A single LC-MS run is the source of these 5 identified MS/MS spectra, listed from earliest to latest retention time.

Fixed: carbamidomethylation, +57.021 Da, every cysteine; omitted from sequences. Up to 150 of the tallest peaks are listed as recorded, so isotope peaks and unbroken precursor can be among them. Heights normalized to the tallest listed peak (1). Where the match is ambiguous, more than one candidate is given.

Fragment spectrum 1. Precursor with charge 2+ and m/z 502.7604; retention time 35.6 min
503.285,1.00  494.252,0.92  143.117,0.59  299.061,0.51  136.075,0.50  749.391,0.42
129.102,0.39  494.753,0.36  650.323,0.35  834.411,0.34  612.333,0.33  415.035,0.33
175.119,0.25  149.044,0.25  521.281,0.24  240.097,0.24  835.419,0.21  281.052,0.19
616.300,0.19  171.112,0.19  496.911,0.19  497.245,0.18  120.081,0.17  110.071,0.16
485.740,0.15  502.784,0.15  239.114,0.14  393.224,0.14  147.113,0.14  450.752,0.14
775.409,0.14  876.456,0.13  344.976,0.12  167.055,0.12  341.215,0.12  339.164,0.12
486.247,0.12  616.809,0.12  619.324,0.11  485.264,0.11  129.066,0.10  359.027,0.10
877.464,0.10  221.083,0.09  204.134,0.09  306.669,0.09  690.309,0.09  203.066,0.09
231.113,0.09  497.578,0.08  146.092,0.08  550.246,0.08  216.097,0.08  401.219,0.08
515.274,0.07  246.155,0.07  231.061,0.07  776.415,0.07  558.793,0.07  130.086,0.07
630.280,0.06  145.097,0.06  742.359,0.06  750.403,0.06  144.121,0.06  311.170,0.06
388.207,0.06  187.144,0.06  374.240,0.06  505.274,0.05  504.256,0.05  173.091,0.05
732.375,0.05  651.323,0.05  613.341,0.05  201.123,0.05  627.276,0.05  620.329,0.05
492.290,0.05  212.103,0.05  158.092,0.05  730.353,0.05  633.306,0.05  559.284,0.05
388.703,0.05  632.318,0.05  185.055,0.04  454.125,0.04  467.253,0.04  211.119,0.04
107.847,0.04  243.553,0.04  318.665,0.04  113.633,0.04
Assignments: y1 at 147.113, y2 at 204.134, y4 at 374.240, y5 at 505.274, y6 at 619.324, y8 at 834.411, b2 at 171.112, y1-18 at 129.102, y1-17 at 130.086, y7-17 at 730.353, a2 at 143.117, precursor-17(2+) at 494.252, a2 isotope at 144.121, precursor-17(2+) isotope at 494.753, y6 isotope at 620.329, y8 isotope at 835.419
Matches:
1. AVSQNMGIGK | probable, 95%
Mass error: -5.8 ppm | Share of listed intensity explained: 27%

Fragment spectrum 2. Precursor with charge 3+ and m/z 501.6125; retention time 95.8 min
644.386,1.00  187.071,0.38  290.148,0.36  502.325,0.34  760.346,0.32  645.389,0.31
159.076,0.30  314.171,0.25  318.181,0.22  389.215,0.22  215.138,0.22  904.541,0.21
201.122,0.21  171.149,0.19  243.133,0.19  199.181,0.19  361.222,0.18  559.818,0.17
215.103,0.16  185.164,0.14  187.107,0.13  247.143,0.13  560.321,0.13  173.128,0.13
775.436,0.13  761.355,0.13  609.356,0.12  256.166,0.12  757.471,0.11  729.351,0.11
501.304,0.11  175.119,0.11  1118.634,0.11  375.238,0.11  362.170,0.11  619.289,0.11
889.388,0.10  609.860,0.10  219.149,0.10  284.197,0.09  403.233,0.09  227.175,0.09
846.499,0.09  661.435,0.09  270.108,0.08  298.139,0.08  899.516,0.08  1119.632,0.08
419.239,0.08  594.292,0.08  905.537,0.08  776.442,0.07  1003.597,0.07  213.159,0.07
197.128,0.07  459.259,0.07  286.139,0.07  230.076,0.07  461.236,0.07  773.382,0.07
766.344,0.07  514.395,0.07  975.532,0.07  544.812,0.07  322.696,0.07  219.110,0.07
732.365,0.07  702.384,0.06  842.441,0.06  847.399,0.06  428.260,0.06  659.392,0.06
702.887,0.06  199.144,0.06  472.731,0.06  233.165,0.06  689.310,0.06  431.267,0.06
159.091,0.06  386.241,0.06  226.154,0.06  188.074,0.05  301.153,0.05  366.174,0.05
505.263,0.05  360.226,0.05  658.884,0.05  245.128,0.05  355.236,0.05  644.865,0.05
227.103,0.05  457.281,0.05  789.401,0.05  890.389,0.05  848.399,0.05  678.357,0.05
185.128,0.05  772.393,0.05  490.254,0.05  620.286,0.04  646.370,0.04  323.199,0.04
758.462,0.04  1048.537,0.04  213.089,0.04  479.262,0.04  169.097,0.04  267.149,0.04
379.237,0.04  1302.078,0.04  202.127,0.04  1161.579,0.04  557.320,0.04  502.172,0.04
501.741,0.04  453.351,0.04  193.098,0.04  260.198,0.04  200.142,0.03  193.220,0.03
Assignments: y1 at 175.119, y3 at 419.239, y5 at 644.386, y5(2+) at 322.696, y6 at 757.471, y6(2+) at 379.237, y7 at 904.541, y8 at 1003.597, y9 at 1118.634, y9(2+) at 559.818, y10(2+) at 609.356, y11(2+) at 658.884, b2 at 187.071, b3 at 286.139, a2 at 159.076, internal VVD at 314.171, internal VFI at 360.226, internal DVF at 362.170, internal VFIP at 457.281, internal VDVF at 461.236, b2 isotope at 188.074, y5(2+) isotope at 323.199, y9(2+) isotope at 560.321, y10(2+) isotope at 609.860, y5 isotope at 645.389, y7 isotope at 905.537, y9 isotope at 1119.632
Matches:
1. GEVVDVFIPKPFR | secure, 99%
Mass error: -9.1 ppm | Share of listed intensity explained: 34%

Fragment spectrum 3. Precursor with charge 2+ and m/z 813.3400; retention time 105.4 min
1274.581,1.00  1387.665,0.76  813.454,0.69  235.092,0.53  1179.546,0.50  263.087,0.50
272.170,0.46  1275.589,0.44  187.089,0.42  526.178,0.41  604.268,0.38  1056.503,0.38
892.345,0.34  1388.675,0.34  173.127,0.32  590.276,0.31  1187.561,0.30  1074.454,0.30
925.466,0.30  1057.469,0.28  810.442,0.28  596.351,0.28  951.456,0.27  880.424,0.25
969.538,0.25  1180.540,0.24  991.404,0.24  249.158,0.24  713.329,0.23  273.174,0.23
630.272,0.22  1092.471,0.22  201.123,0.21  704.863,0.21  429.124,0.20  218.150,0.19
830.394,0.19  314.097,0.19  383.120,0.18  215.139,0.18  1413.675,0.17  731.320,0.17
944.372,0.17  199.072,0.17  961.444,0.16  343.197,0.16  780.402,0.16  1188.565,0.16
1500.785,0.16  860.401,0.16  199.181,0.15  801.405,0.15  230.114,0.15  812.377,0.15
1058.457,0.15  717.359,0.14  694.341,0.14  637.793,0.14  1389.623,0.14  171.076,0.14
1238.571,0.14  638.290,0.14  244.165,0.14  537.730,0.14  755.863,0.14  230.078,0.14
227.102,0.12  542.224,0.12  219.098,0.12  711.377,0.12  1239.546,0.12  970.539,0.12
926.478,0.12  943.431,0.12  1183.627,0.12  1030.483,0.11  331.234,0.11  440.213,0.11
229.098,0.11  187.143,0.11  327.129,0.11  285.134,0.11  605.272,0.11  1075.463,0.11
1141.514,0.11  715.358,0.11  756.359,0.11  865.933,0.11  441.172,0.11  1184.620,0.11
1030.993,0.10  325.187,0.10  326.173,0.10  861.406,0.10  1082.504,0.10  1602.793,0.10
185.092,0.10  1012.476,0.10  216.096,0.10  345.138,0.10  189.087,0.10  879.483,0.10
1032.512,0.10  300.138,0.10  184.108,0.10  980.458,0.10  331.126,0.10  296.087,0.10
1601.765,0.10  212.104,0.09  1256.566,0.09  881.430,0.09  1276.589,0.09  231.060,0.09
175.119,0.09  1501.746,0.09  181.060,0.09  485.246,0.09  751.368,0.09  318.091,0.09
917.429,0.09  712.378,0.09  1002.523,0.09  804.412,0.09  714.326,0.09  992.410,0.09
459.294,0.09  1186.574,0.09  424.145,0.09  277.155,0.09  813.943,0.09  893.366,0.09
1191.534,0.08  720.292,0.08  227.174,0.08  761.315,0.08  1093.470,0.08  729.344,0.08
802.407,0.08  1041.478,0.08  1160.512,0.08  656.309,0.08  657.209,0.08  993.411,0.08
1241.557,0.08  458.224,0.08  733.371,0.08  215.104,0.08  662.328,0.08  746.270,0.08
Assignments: y2 at 219.098, y5 at 604.268, y6 at 717.359, y7 at 880.424, y8 at 951.456, y9 at 1082.504, y10 at 1179.546, y10(2+) at 590.276, b7 at 746.270, b2-18 at 199.072, b3-18 at 314.097, b4-18 at 429.124, b5-18 at 526.178, b6-18 at 657.209, a2 at 189.087, y5 isotope at 605.272, y7 isotope at 881.430, y10 isotope at 1180.540
Matches:
1. ESDDPMAYIHFTAE | secure, 99%
Mass error: -3.7 ppm | Share of listed intensity explained: 15%

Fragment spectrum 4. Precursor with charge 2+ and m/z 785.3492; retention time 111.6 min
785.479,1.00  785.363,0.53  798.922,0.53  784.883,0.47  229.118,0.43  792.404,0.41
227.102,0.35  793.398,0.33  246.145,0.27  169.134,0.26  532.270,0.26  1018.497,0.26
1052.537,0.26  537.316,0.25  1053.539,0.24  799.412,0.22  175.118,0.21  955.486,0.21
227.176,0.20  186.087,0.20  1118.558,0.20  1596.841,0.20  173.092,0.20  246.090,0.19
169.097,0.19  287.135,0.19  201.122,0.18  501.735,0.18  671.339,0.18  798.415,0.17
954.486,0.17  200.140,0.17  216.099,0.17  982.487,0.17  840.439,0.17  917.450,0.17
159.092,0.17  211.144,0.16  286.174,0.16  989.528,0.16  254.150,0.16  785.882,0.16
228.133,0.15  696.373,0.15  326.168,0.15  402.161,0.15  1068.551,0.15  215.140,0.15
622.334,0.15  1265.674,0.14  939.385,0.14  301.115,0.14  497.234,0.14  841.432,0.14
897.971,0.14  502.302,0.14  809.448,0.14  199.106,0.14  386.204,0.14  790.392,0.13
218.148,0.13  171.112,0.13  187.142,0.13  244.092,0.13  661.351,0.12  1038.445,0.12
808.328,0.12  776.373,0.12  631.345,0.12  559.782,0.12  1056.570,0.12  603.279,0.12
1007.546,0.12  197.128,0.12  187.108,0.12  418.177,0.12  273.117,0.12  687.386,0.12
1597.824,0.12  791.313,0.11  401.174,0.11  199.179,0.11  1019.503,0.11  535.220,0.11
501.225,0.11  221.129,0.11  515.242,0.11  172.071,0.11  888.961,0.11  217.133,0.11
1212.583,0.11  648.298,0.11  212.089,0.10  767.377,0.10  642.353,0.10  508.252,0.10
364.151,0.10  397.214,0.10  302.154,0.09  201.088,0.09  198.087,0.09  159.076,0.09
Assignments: y2 at 246.145, y6 at 532.270, y7 at 631.345, b3 at 364.151, b5 at 535.220, b6 at 648.298, b7 at 808.328, b8 at 939.385, b9 at 1038.445, y2-18 at 228.133, y2-17 at 229.118, y6-17 at 515.242, b7-17 at 791.313
Matches:
1. FDTGNLCMVTGGANL | probable, 90%
Mass error: -7.9 ppm | Share of listed intensity explained: 12%

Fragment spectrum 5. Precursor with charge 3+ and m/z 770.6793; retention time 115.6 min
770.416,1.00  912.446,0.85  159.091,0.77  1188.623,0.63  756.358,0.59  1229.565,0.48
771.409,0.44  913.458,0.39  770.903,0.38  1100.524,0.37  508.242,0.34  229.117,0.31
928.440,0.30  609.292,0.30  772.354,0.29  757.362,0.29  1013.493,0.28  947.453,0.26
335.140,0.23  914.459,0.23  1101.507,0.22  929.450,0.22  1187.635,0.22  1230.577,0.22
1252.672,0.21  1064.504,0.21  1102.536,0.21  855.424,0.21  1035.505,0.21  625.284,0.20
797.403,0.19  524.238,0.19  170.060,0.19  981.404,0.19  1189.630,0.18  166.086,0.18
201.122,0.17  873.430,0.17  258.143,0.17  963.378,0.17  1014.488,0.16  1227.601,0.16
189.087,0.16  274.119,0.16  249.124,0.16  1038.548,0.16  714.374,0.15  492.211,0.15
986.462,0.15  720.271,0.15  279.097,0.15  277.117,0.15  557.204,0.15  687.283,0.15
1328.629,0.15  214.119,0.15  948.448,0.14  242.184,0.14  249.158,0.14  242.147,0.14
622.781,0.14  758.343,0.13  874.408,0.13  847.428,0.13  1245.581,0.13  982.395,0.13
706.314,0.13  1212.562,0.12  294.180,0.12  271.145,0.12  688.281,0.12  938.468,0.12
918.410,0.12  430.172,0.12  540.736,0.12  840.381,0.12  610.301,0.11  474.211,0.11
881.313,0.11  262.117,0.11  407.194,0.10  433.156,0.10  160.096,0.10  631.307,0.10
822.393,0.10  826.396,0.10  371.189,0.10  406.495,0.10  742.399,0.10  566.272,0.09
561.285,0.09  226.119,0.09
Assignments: y3 at 407.194, y4 at 508.242, y5 at 609.292, y6 at 756.358, y7 at 855.424, y8 at 912.446, y9 at 1013.493, y10 at 1100.524, y11 at 1229.565, y12 at 1328.629, b4 at 430.172, y2-18 at 258.143, Imm-W at 159.091, Imm-W isotope at 160.096, y5 isotope at 610.301, y6 isotope at 757.362, y8 isotope at 913.458, y8 2nd isotope at 914.459, y9 isotope at 1014.488, y11 isotope at 1230.577
Matches:
1. WGDAGTEYVVESTGVFTTMEK at M+3 | probable, 90%
Share of listed intensity explained: 32%

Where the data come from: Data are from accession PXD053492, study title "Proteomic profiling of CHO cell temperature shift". Species sampled: Cricetulus griseus. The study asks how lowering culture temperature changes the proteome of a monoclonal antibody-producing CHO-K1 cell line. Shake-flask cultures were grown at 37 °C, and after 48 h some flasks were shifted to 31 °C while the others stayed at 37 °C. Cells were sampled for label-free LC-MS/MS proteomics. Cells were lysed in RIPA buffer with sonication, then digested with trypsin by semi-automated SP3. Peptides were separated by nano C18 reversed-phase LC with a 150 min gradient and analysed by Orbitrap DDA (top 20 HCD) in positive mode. The sample: strain: CHO-K1 (monoclonal antibody producing); material: cells; medium: SFM-II; treatment: temperature shift to 31 °C. For digestion, trypsin was used. Instrument: Orbitrap Eclipse (fragmentation by HCD).